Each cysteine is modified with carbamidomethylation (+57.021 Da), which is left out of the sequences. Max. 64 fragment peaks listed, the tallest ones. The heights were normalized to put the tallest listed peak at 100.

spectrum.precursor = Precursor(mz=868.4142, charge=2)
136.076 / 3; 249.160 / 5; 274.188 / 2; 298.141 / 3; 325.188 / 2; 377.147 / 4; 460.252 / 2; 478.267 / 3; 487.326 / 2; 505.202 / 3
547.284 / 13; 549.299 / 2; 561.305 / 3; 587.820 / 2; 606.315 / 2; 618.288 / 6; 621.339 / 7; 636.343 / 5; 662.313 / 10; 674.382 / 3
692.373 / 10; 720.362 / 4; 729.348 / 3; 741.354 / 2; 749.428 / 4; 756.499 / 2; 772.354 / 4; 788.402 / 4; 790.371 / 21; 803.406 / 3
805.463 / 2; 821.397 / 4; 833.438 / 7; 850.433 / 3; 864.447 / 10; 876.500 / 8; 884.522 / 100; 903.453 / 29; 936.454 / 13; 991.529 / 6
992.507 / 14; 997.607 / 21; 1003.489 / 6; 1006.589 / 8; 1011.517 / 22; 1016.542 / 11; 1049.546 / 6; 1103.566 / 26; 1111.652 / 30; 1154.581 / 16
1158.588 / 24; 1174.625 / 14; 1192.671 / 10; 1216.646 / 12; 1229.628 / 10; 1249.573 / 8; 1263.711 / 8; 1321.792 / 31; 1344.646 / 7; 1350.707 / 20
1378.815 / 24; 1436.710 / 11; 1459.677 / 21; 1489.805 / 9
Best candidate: YLDDAFFDLSSAMLK (confidence 90%)
Formula: C80H118N16O25S | Calculated mass: 1734.8175 Da | Mass error: -2.1 ppm | Intensity explained: 17% | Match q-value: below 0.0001 | From protein: Ankyrin repeat-containing protein (BN1205_037610, A0A0F7V602) | Location: 307-321 | Protein's organism: Toxoplasma gondii | Neutral mass: 1734.814 Da
Annotated peaks: 136.076: immonium Y | 249.160: a2 | 549.299: y5 | 606.315: y11-H2O++ | 636.343: y6 | 749.428: y7 | 864.447: y8 | 1011.517: y9 | 1158.588: y10 | 1229.628: y11 | 1344.646: y12 | 1459.677: y13

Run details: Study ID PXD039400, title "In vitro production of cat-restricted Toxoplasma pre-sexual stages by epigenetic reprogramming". Organisms in this study: Homo sapiens and Toxoplasma gondii RH. Experimental condition: strain: RH AP2XII-1 mAID / AP2XI-2 mAID; material: infected human foreskin fibroblast cells; genotype: AP2XII-1 and AP2XI-2 conditional double knockdown (auxin-inducible degron); treatment: indole-3-acetic acid (AP2 depletion); time: 48 h; medium: DMEM with 10% fetal bovine serum. The digestion used trypsin. Tandem mass spectra were obtained on Q Exactive HF.